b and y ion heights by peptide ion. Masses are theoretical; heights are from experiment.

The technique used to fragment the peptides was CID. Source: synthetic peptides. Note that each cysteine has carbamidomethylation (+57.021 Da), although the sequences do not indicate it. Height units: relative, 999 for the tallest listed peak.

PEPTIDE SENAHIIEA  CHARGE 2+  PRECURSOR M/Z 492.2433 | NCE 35
1) (217.08, 54) "b2"
2) (219.10, 118) "y2"
3) (270.11, 1) "b5++"
4) (291.67, 1) "y5++"
5) (327.18, 1) "y6++"
6) (331.12, 7) "b3"
7) (332.18, 26) "y3"
8) (383.20, 40) "b7++"
9) (384.21, 6) "y7++"
10) (402.16, 8) "b4"
11) (445.27, 13) "y4"
12) (447.72, 999) "b8++"
13) (539.22, 24) "b5"
14) (582.32, 10) "y5"
15) (652.30, 53) "b6"
16) (653.36, 26) "y6"
17) (765.39, 527) "b7"
18) (767.40, 87) "y7"
19) (894.43, 102) "b8"
20) (896.45, 1) "y8"

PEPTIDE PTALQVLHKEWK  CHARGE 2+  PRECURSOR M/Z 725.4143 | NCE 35
1) (270.14, 135) "b3"
2) (333.19, 500) "y2"
3) (383.23, 106) "b4"
4) (462.23, 192) "y3"
5) (470.27, 19) "y7++"
6) (511.29, 187) "b5"
7) (534.30, 25) "y8++"
8) (559.32, 253) "b10++"
9) (590.33, 359) "y4"
10) (610.36, 280) "b6"
11) (626.36, 411) "y10++"
12) (652.36, 999) "b11++"
13) (676.89, 261) "y11++"
14) (727.39, 14) "y5"
15) (840.47, 531) "y6"
16) (860.50, 449) "b8"
17) (939.54, 396) "y7"
18) (988.59, 329) "b9"
19) (1067.60, 250) "y8"
20) (1117.64, 531) "b10"
21) (1180.68, 135) "y9"
22) (1251.72, 82) "y10"
23) (1303.72, 175) "b11"
24) (1352.77, 14) "y11"

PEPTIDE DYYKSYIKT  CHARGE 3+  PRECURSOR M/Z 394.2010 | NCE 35
1) (120.07, 11) "y1"
2) (181.13, 6) "y3++"
3) (248.16, 21) "y2"
4) (262.66, 20) "y4++"
5) (279.10, 150) "b2"
6) (285.63, 5) "b4++"
7) (306.17, 21) "y5++"
8) (329.15, 7) "b5++"
9) (361.24, 96) "y3"
10) (370.22, 58) "y6++"
11) (410.68, 9) "b6++"
12) (442.16, 7) "b3"
13) (451.75, 999) "y7++"
14) (524.31, 23) "y4"
15) (531.27, 14) "b8++"
16) (533.28, 35) "y8++"
17) (570.26, 4) "b4"
18) (611.34, 13) "y5"
19) (657.29, 6) "b5"
20) (739.43, 1) "y6"
21) (820.35, 2) "b6"
22) (933.44, 2) "b7"

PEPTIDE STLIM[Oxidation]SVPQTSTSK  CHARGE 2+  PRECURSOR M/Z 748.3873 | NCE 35
1) (234.14, 55) "y2"
2) (302.17, 105) "b3"
3) (335.19, 143) "y3"
4) (415.26, 184) "b4"
5) (422.22, 226) "y4"
6) (424.23, 6) "y8++"
7) (523.27, 536) "y5"
8) (541.26, 46) "y10++"
9) (562.29, 230) "b5"
10) (597.81, 439) "y11++"
11) (649.32, 142) "b6"
12) (651.33, 93) "y6"
13) (654.35, 297) "y12++"
14) (748.38, 8) "y7"
15) (748.39, 8) "b7"
16) (845.44, 23) "b8"
17) (847.45, 382) "y8"
18) (934.48, 900) "y9"
19) (973.50, 103) "b9"
20) (1074.55, 120) "b10"
21) (1081.52, 999) "y10"
22) (1161.58, 64) "b11"
23) (1194.60, 168) "y11"
24) (1262.63, 66) "b12"
25) (1307.69, 22) "y12"
26) (1349.66, 39) "b13"

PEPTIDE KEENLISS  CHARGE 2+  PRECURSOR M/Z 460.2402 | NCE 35
1) (193.08, 357) "y2"
2) (251.12, 3) "b4++"
3) (258.14, 5) "b2"
4) (306.17, 60) "y3"
5) (364.20, 83) "b6++"
6) (387.19, 22) "b3"
7) (407.72, 264) "b7++"
8) (419.25, 46) "y4"
9) (501.23, 17) "b4"
10) (533.29, 20) "y5"
11) (614.31, 182) "b5"
12) (662.34, 30) "y6"
13) (727.40, 999) "b6"
14) (791.38, 7) "y7"
15) (814.43, 239) "b7"